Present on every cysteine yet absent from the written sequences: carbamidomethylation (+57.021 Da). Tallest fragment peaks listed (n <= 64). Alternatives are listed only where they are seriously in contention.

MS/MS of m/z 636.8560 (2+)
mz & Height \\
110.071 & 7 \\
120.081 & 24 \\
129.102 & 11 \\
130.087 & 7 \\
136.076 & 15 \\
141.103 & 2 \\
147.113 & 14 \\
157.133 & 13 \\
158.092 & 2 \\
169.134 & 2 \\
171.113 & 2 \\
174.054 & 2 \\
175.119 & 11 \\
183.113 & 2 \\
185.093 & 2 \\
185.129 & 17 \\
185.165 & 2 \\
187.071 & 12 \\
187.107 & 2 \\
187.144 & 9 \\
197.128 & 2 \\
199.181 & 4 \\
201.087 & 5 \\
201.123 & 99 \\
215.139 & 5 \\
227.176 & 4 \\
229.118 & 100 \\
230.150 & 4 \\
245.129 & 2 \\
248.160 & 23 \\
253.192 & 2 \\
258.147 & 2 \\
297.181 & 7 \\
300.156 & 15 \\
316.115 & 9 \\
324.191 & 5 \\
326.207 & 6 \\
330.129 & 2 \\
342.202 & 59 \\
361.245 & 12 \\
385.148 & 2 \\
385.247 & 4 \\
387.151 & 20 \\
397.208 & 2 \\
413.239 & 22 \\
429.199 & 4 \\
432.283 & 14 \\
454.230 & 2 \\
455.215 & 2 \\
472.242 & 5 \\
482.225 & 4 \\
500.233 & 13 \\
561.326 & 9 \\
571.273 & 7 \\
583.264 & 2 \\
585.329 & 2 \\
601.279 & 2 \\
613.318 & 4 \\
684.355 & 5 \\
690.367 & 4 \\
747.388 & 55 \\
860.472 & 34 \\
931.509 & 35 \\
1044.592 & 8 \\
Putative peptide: DLLALGEEAITK
Confidence: very strong
Not ruled out: none in contention
Mods: none | Elemental formula: C56H97N13O20 | Monoisotopic mass: 1271.6973 Da | Precursor mass error: +0.1 ppm | Explained intensity: 82% | Bonds covered: 10 of 11 | Precursor neutral mass: 1271.697 Da
Assigned peaks: y1-H2O at 129.102, y1-NH3 at 130.087, y1 at 147.113, int(LA-CO) at 157.133, int(LG) at 171.113, int(LA) at 185.129, int(GE) at 187.071, int(IT-CO) at 187.144, int(IT-H2O) at 197.128, int(LL-CO) at 199.181, int(EA) at 201.087, a2 at 201.123, int(IT) at 215.139, int(LL) at 227.176, b2 at 229.118, y2-H2O at 230.150, y2 at 248.160, int(LGE) at 300.156, int(GEE) at 316.115, b3-H2O at 324.191, int(EEA) at 330.129, b3 at 342.202, y3 at 361.245, a4 at 385.247, int(GEEA) at 387.151, b4 at 413.239, int(LGEE) at 429.199, y4 at 432.283, y5 at 561.326, y6 at 690.367, y7 at 747.388, y8 at 860.472, y9 at 931.509, y10 at 1044.592

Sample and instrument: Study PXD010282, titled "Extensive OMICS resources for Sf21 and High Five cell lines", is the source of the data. Organisms in this study: Spodoptera frugiperda and Trichoplusia ni. Sample conditions: strain: Sf21; material: cells; extract: tryptic peptides, high pH reversed-phase prefractionated; method: MaxQuant Andromeda peak list, HCD FTMS. The protease here was trypsin. Charge deconvolution was applied to those fragments whose charge was readable.